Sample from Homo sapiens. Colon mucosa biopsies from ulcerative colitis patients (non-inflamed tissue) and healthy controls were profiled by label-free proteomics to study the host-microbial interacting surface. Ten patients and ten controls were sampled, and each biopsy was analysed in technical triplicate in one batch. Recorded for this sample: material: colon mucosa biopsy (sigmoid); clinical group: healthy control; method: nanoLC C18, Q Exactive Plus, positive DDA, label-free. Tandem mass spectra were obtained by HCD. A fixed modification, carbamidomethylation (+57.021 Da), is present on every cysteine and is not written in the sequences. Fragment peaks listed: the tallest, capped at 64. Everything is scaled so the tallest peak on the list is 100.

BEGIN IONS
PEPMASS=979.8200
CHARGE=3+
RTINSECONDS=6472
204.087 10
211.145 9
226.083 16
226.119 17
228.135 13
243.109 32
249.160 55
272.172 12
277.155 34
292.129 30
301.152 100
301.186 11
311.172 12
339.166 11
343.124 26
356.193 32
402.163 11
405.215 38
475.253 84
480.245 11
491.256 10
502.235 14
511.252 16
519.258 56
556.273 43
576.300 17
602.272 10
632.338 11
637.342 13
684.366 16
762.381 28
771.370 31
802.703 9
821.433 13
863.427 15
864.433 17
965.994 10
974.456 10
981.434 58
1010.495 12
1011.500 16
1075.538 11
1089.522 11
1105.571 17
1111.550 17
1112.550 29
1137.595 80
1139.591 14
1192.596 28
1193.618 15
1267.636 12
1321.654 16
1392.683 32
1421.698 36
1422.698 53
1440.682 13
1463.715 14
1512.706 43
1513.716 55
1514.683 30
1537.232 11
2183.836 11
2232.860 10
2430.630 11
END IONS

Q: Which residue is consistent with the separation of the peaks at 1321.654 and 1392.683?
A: Spacing 71.029 -> alanine (A), residue mass 71.037.

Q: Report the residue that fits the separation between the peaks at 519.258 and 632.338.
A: Difference 113.080, in line with leucine or isoleucine (L/I) (residue mass 113.084).

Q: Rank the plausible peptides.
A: IYQNIQDGSLDLNAAESGVQHKPSAPQG [99%]

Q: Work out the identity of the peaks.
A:
| m/z | ion |
|---|---|
| 226.119 | PQ internal |
| 228.135 | NI internal |
| 243.109 | QN internal |
| 249.160 | a_2 |
| 277.155 | b_2 |
| 292.129 | YQ internal |
| 301.152 | y_3 |
| 356.193 | QNI internal |
| 405.215 | b_3 |
| 475.253 | y_9^2 |
| 502.235 | b_4-NH3 |
| 519.258 | b_4 |
| 556.273 | y_6 |
| 632.338 | b_5 |
| 684.366 | y_7 |
| 821.433 | y_8 |
| 1089.522 | y_22^2 |
| 1105.571 | y_11 |
| 1192.596 | y_12 |
| 1321.654 | y_13 |
| 1392.683 | y_14 |
| 1422.698 | b_27-H2O^2 |
| 1463.715 | y_15 |

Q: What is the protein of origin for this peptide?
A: Ras-related protein Rab-14 (RAB14, P61106), residues 172 to 199.